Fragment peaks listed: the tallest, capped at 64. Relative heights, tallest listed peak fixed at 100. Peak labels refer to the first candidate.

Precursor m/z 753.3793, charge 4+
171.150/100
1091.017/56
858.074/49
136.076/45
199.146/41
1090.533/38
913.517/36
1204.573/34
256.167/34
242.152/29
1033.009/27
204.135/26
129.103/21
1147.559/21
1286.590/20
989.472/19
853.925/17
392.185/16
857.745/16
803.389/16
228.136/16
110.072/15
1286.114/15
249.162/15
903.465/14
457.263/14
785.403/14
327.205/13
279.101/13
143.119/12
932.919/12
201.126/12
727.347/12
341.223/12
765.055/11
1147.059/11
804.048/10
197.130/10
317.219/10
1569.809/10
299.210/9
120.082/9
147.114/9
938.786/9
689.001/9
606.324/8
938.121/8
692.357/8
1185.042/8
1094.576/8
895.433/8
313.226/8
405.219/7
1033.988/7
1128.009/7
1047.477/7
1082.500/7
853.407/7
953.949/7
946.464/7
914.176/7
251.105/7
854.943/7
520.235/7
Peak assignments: 147.114 is y1, 204.135 is y2, 317.219 is y3, 913.517 is y9, 457.263 is y9++, 692.357 is y13++, 1569.809 is y14, 785.403 is y14++, 853.925 is y15++, 903.465 is y16++, 989.472 is y18++, 1033.009 is y19++, 689.001 is y19+++, 727.347 is y20+++, 1147.059 is y21++, 765.055 is y21+++, 1204.573 is y22++, 803.389 is y22+++, 1286.114 is y23++, 857.745 is y23+++, 895.433 is y24+++, 938.121 is y26+++, 199.146 is b2, 256.167 is b3, 327.205 is b4, 1090.533 is b11, 129.103 is y1-H2O, 299.210 is y3-H2O, 171.150 is a2, 228.136 is internal NL, 242.152 is internal GAL, 251.105 is internal YD-CO, 279.101 is internal YD, 341.223 is internal NLI, 392.185 is internal LYD, 405.219 is internal GALY, 110.072 is imm. H, 120.082 is imm. F, 136.076 is imm. Y, 858.074 is y23+++ iso1, 1147.559 is y21++ iso1
Top hit: VVGALYDIDSGDVHWFGEHPSNANLIGK (0.99)
Mods: none
Mass error: +8.6 ppm
Cleavages seen: 18 of 27
Protein: Carbonic anhydrase (C3Y92_10155, A0A4P6I1C1)
Residues: 210-237
Measured neutral mass: 3009.488 Da

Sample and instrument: Conditions of this sample: material: cells; genotype: wild type; treatment: electron donor: methanol; dose: 20 mM; medium: sulfate basal medium with cobalt and vitamin B12; time: mid-exponential phase. Proteolysis was carried out with trypsin. Instrument used: Orbitrap Exploris 480. Fragmentation used: HCD.